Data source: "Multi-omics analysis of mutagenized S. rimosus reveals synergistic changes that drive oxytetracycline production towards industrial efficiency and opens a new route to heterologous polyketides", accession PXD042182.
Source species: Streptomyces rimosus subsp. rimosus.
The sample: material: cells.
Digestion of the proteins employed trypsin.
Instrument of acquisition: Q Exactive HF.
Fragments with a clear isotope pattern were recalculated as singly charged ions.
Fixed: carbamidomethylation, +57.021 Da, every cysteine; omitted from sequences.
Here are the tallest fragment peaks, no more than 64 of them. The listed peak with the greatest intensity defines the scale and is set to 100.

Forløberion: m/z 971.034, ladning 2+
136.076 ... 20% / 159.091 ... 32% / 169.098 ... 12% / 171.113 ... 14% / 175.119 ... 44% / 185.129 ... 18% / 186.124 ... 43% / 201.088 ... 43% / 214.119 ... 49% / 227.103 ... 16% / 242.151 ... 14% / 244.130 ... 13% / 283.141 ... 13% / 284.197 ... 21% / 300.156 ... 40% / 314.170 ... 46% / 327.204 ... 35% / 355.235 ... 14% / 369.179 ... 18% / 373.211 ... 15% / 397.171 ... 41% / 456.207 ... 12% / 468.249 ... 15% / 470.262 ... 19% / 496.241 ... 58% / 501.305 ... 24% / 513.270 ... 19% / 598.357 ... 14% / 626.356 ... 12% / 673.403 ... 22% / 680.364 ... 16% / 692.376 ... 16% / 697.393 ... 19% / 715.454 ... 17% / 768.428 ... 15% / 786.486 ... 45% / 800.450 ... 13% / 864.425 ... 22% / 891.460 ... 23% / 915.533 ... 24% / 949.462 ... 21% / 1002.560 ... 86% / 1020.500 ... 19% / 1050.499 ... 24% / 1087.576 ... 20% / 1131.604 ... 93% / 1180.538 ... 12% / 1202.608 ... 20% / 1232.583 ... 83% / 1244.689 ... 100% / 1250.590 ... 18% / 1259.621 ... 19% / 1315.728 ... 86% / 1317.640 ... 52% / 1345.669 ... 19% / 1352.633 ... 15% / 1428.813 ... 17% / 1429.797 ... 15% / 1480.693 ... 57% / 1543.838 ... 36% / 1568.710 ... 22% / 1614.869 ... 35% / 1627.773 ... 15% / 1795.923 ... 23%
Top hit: NVLADLALESEAATALALR
Match probability: 99%
Competing matches: none
Molecular formula: C84H145N23O29
Bonds covered: 12 of 18
Protein: Acyl-CoA dehydrogenase AidB (aidB2, A0ABY3YVX6)
Position in protein: 343-361
Observed mass: 1940.053 Da
Order taken from the database: N1-V2, A13-L18
What each peak is: 175.119 y1, 715.454 y7, 786.486 y8, 915.533 y9, 1002.560 y10, 1131.604 y11, 1244.689 y12, 1315.728 y13, 1428.813 y14, 1543.838 y15, 1614.869 y16, 214.119 b2, 327.204 b3, 513.270 b5, 626.356 b6, 697.393 b7, 496.241 b5-NH3, 680.364 b7-NH3, 186.124 a2, 598.357 a6, 185.129 internal-LA, 201.088 internal-EA, 244.130 internal-AAT, 284.197 internal-VLA, 300.156 internal-LAD, 314.170 internal-ALE